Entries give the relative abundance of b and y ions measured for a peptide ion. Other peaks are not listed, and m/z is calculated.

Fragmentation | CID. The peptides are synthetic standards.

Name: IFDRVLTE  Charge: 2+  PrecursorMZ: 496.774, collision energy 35
- ion at 148.060, 11 y(1)
- ion at 249.108, 65 y(2)
- ion at 261.160, 17 b(2)
- ion at 362.192, 5 y(3)
- ion at 366.698, 4 y(6)(2+)
- ion at 372.724, 2 b(6)(2+)
- ion at 376.187, 4 b(3)
- ion at 423.248, 13 b(7)(2+)
- ion at 440.232, 6 y(7)(2+)
- ion at 461.261, 4 y(4)
- ion at 532.288, 5 b(4)
- ion at 617.362, 4 y(5)
- ion at 631.356, 13 b(5)
- ion at 732.389, 58 y(6)
- ion at 744.440, 100 b(6)
- ion at 845.488, 42 b(7)
- ion at 879.457, 9 y(7)

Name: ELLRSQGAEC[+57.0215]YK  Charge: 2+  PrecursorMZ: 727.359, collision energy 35
- ion at 243.134, 2 b(2)
- ion at 310.176, 26 y(2)
- ion at 356.218, 1 b(3)
- ion at 428.187, 3 y(7)(2+)
- ion at 470.207, 61 y(3)
- ion at 471.703, 10 y(8)(2+)
- ion at 492.759, 3 b(9)(2+)
- ion at 512.319, 22 b(4)
- ion at 549.753, 8 y(9)(2+)
- ion at 572.774, 3 b(10)(2+)
- ion at 599.351, 33 b(5)
- ion at 606.296, 14 y(10)(2+)
- ion at 654.306, 6 b(11)(2+)
- ion at 662.838, 70 y(11)(2+)
- ion at 670.286, 10 y(5)
- ion at 784.431, 11 b(7)
- ion at 855.468, 43 b(8)
- ion at 942.399, 34 y(8)
- ion at 984.511, 100 b(9)
- ion at 1098.500, 6 y(9)
- ion at 1144.542, 48 b(10)
- ion at 1211.584, 3 y(10)
- ion at 1307.605, 45 b(11)
- ion at 1324.668, 2 y(11)

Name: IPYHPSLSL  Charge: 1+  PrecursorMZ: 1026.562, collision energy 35
- ion at 332.218, 1 y(3)
- ion at 374.207, 2 b(3)
- ion at 511.266, 100 b(4)
- ion at 516.303, 48 y(5)
- ion at 608.319, 5 b(5)
- ion at 653.362, 74 y(6)
- ion at 695.351, 19 b(6)
- ion at 808.435, 75 b(7)
- ion at 816.425, 32 y(7)
- ion at 895.467, 38 b(8)
- ion at 913.478, 50 y(8)

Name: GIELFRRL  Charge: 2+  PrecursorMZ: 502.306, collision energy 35
- ion at 171.113, 25 b(2)
- ion at 288.203, 12 y(2)
- ion at 296.190, 50 y(4)(2+)
- ion at 300.155, 25 b(3)
- ion at 352.732, 100 y(5)(2+)
- ion at 417.253, 12 y(6)(2+)
- ion at 436.759, 38 b(7)(2+)
- ion at 473.795, 38 y(7)(2+)
- ion at 704.457, 12 y(5)
- ion at 716.409, 25 b(6)

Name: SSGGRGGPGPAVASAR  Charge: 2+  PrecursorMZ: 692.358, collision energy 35
- ion at 246.156, 4 y(2)
- ion at 289.114, 2 b(4)
- ion at 333.188, 7 y(3)
- ion at 357.170, 5 b(9)(2+)
- ion at 364.706, 2 y(8)(2+)
- ion at 404.225, 24 y(4)
- ion at 413.233, 3 y(9)(2+)
- ion at 441.215, 18 b(11)(2+)
- ion at 445.215, 25 b(5)
- ion at 470.254, 1 y(11)(2+)
- ion at 490.749, 10 b(12)(2+)
- ion at 502.237, 9 b(6)
- ion at 503.294, 19 y(5)
- ion at 526.268, 6 b(13)(2+)
- ion at 548.305, 7 y(12)(2+)
- ion at 559.258, 21 b(7)
- ion at 569.784, 9 b(14)(2+)
- ion at 574.331, 7 y(6)
- ion at 576.815, 6 y(13)(2+)
- ion at 605.326, 12 y(14)(2+)
- ion at 648.842, 7 y(15)(2+)
- ion at 656.311, 17 b(8)
- ion at 671.383, 50 y(7)
- ion at 713.333, 19 b(9)
- ion at 728.405, 11 y(8)
- ion at 810.385, 3 b(10)
- ion at 825.458, 67 y(9)
- ion at 881.422, 20 b(11)
- ion at 882.479, 43 y(10)
- ion at 939.501, 100 y(11)
- ion at 980.491, 44 b(12)
- ion at 1051.528, 33 b(13)
- ion at 1095.602, 2 y(12)
- ion at 1138.560, 8 b(14)
- ion at 1209.597, 30 b(15)

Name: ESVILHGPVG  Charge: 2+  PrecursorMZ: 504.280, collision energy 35
- ion at 217.082, 3 b(2)
- ion at 272.160, 3 y(3)
- ion at 316.150, 7 b(3)
- ion at 329.182, 10 y(4)
- ion at 346.708, 17 y(7)(2+)
- ion at 396.242, 7 y(8)(2+)
- ion at 417.229, 3 b(8)(2+)
- ion at 429.234, 13 b(4)
- ion at 439.758, 3 y(9)(2+)
- ion at 466.241, 100 y(5)
- ion at 542.318, 7 b(5)
- ion at 579.325, 93 y(6)
- ion at 679.377, 23 b(6)
- ion at 692.409, 43 y(7)
- ion at 791.477, 13 y(8)

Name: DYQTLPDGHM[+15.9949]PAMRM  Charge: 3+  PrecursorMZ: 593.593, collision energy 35
- ion at 279.098, 13 b(2)
- ion at 376.666, 3 y(6)(2+)
- ion at 407.156, 10 b(3)
- ion at 437.200, 4 y(3)
- ion at 473.706, 21 y(8)(2+)
- ion at 508.204, 15 b(4)
- ion at 514.228, 3 b(9)(2+)
- ion at 531.220, 9 y(9)(2+)
- ion at 579.746, 100 y(10)(2+)
- ion at 605.290, 2 y(5)
- ion at 621.288, 42 b(5)
- ion at 636.288, 27 y(11)(2+)
- ion at 671.790, 3 b(12)(2+)
- ion at 686.812, 79 y(12)(2+)
- ion at 718.341, 4 b(6)
- ion at 737.310, 2 b(13)(2+)
- ion at 750.841, 43 y(13)(2+)
- ion at 752.325, 8 y(6)
- ion at 815.361, 17 b(14)(2+)
- ion at 832.373, 2 y(14)(2+)
- ion at 833.368, 5 b(7)
- ion at 889.384, 2 y(7)
- ion at 890.389, 2 b(8)

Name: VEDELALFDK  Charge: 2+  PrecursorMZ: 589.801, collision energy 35
- ion at 229.118, 24 b(2)
- ion at 262.140, 8 y(2)
- ion at 344.145, 8 b(3)
- ion at 409.208, 24 y(3)
- ion at 473.188, 9 b(4)
- ion at 475.745, 2 y(8)(2+)
- ion at 522.292, 25 y(4)
- ion at 540.266, 7 y(9)(2+)
- ion at 593.329, 1 y(5)
- ion at 657.309, 10 b(6)
- ion at 706.413, 21 y(6)
- ion at 770.393, 13 b(7)
- ion at 835.456, 11 y(7)
- ion at 917.461, 6 b(8)
- ion at 950.483, 100 y(8)
- ion at 1032.488, 5 b(9)
- ion at 1079.526, 8 y(9)

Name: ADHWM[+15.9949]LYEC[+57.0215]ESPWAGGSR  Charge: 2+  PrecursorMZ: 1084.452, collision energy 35
- ion at 319.172, 2 y(3)
- ion at 324.130, 8 b(3)
- ion at 376.194, 16 y(4)
- ion at 447.231, 18 y(5)
- ion at 473.723, 1 y(9)(2+)
- ion at 510.210, 13 b(4)
- ion at 553.738, 2 y(10)(2+)
- ion at 611.736, 2 b(9)(2+)
- ion at 618.259, 1 y(11)(2+)
- ion at 633.310, 7 y(6)
- ion at 657.245, 21 b(5)
- ion at 730.363, 100 y(7)
- ion at 768.300, 5 b(12)(2+)
- ion at 770.329, 35 b(6)
- ion at 817.395, 73 y(8)
- ion at 829.851, 2 y(14)(2+)
- ion at 861.340, 4 b(13)(2+)
- ion at 922.890, 3 y(15)(2+)
- ion at 925.369, 2 b(15)(2+)
- ion at 933.392, 43 b(7)
- ion at 946.438, 25 y(9)
- ion at 953.880, 5 b(16)(2+)
- ion at 991.420, 10 y(16)(2+)
- ion at 997.396, 1 b(17)(2+)
- ion at 1048.933, 10 y(17)(2+)
- ion at 1062.435, 29 b(8)
- ion at 1106.468, 47 y(10)
- ion at 1222.466, 9 b(9)
- ion at 1235.511, 54 y(11)
- ion at 1351.508, 22 b(10)
- ion at 1398.574, 45 y(12)
- ion at 1438.540, 16 b(11)
- ion at 1511.658, 36 y(13)
- ion at 1658.694, 11 y(14)
- ion at 1721.672, 3 b(13)
- ion at 1792.709, 4 b(14)

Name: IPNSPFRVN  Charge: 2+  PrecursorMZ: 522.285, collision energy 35
- ion at 211.144, 4 b(2)
- ion at 316.679, 3 y(5)(2+)
- ion at 325.187, 2 b(3)
- ion at 388.230, 1 y(3)
- ion at 406.724, 4 b(7)(2+)
- ion at 412.219, 9 b(4)
- ion at 417.217, 3 y(7)(2+)
- ion at 456.259, 17 b(8)(2+)
- ion at 465.743, 100 y(8)(2+)
- ion at 535.299, 2 y(4)
- ion at 632.352, 23 y(5)
- ion at 656.340, 6 b(6)
- ion at 719.383, 10 y(6)
- ion at 812.441, 2 b(7)
- ion at 833.426, 16 y(7)
- ion at 911.510, 3 b(8)
- ion at 930.479, 5 y(8)

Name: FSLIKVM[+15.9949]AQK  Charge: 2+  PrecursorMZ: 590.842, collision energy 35
- ion at 235.108, 7 b(2)
- ion at 346.208, 14 y(3)
- ion at 348.192, 29 b(3)
- ion at 417.249, 7 y(7)(2+)
- ion at 461.276, 21 b(4)
- ion at 473.791, 57 y(8)(2+)
- ion at 493.244, 29 y(4)
- ion at 517.307, 57 y(9)(2+)
- ion at 688.439, 21 b(6)
- ion at 720.407, 100 y(6)
- ion at 833.491, 57 y(7)
- ion at 835.475, 14 b(7)
- ion at 906.512, 7 b(8)
- ion at 946.575, 14 y(8)
- ion at 1034.570, 21 b(9)